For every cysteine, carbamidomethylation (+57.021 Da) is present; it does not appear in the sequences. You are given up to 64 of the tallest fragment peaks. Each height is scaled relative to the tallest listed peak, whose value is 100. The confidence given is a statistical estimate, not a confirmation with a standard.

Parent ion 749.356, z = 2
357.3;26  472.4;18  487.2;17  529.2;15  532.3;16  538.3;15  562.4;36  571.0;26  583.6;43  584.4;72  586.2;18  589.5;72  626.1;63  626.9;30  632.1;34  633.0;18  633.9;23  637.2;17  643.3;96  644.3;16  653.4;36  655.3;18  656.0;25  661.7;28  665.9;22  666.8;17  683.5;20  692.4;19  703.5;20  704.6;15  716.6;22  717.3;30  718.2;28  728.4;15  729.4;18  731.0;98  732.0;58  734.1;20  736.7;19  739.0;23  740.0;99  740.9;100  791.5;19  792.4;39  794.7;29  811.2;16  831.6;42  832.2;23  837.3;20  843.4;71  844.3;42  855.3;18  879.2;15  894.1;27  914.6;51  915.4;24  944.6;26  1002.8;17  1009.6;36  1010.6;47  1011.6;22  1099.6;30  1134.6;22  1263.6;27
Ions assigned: 472.4 is y4 | 529.2 is y5 | 584.4 is b5 | 586.2 is y6 | 637.2 is b6-H2O | 643.3 is y7 | 644.3 is y7 M+1 | 655.3 is b6 | 740.0 is parent-H2O^2 | 837.3 is b8-H2O | 843.4 is y9 | 844.3 is y9 M+1 | 855.3 is b8 | 914.6 is y10 | 915.4 is y10 M+1 | 1134.6 is y12 | 1263.6 is y13
Proposed peptide: SM(+15.99)EGYASIGGGSPLR
Conf.: 0.99
Modifications: oxidation on M2
Matched intensity: 31%
Protein match: Ferrochelatase (KP509_19G039000, A0A8T2SJV7)
Organism: Ceratopteris richardii
Precursor neutral mass: 1496.697 Da
Order taken from the database: S1-M2, G4-Y5, S7-I8, S12-R15

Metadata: Source organism: Ceratopteris richardii. Protease used: trypsin. MS used: Orbitrap Fusion. Expect fragment mass errors of up to 0.5 m/z.